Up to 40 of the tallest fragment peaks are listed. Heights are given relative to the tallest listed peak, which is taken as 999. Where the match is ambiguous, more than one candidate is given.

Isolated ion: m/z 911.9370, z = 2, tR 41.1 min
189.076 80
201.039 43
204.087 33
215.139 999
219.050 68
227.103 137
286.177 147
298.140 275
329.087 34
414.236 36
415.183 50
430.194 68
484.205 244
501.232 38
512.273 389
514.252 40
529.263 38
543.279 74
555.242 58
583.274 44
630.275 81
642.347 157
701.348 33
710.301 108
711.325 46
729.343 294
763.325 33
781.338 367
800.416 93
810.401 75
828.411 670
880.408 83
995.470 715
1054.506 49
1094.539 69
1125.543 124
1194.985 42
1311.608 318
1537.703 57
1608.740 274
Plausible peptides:
1. DAKDAEVVPEAGEPEAPV	almost certain
Mods: none
Monoisotopic mass: 1821.8632 Da
Precursor mass error: -2.1 ppm
Matched intensity: 82%
Protein match: Uncharacterized protein (LOC112274277, A0A2K1IR35)
Protein's organism: Physcomitrium patens
Observed mass: 1821.859 Da
Order not shown by the fragments: D1-D4, P9-E10, G12-E13, P14-E15, P17-V18
Labelled peaks:
189.076 80 n/a
201.039 43 n/a
204.087 33 n/a
215.139 999 y2
219.050 68 n/a
227.103 137 internal-PE
286.177 147 y3
298.140 275 b3-17
329.087 34 n/a
414.236 36 n/a
415.183 50 internal-DAEV
430.194 68 b4
484.205 244 b5-17
501.232 38 b5
512.273 389 y5
514.252 40 n/a
529.263 38 n/a
543.279 74 n/a
555.242 58 n/a
583.274 44 b12-17^2
630.275 81 b6
642.347 157 n/a
701.348 33 a7
710.301 108 n/a
711.325 46 b7-18
729.343 294 b7
763.325 33 n/a
781.338 367 n/a
800.416 93 a8
810.401 75 b8-18
828.411 670 b8
880.408 83 y9-18
995.470 715 y10
1054.506 49 b10
1094.539 69 y11
1125.543 124 b11
1194.985 42 n/a
1311.608 318 b13
1537.703 57 b15
1608.740 274 b16

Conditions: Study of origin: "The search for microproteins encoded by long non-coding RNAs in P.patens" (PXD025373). This sample is of Physcomitrium patens origin. Experimental condition: material: gametophore; extract: endogenous peptides. Proteolytic digestion was not part of the sample preparation. Precursors were fragmented using HCD; instrument: Q Exactive HF.